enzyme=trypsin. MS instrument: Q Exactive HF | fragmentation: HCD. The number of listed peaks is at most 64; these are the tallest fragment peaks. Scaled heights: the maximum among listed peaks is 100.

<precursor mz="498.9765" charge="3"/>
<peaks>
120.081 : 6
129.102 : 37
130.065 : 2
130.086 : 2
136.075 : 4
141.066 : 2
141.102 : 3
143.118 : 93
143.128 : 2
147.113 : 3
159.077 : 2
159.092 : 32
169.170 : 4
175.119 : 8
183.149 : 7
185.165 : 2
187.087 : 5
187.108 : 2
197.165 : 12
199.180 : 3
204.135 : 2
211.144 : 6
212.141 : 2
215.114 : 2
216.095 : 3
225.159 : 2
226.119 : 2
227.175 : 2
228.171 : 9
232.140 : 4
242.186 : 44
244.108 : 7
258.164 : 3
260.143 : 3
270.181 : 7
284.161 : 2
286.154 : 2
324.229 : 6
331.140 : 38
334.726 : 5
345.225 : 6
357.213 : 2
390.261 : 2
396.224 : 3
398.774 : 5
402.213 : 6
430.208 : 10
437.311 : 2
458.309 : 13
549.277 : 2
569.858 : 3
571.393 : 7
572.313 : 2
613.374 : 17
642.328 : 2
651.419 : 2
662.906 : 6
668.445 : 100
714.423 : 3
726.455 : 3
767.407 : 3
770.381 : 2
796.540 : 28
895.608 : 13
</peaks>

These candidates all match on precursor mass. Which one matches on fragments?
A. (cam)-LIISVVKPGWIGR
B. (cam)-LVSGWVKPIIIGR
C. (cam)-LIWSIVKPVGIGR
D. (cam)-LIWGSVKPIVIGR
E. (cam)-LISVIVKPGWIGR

Answer: B

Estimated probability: 85%
Identified fragments:
mz,ion
175.119,y1
232.140,y2
345.225,y3
458.309,y4
571.393,y5
668.445,y6
334.726,y6++
796.540,y7
398.774,y7++
895.608,y8
569.858,y10++
613.374,y11++
662.906,y12++
270.181,b2
357.213,b3
215.114,y2-NH3
651.419,y6-NH3
390.261,y7-NH3++
396.224,b4-H2O
143.118,a1
242.186,a2
183.149,int PI-CO
187.108,int VS
199.180,int II-CO
211.144,int PI
227.175,int II
228.171,int VK
244.108,int GW
286.154,int WV
324.229,int PII
331.140,int SGW
430.208,int VSGW
437.311,int PIII
159.092,immonium W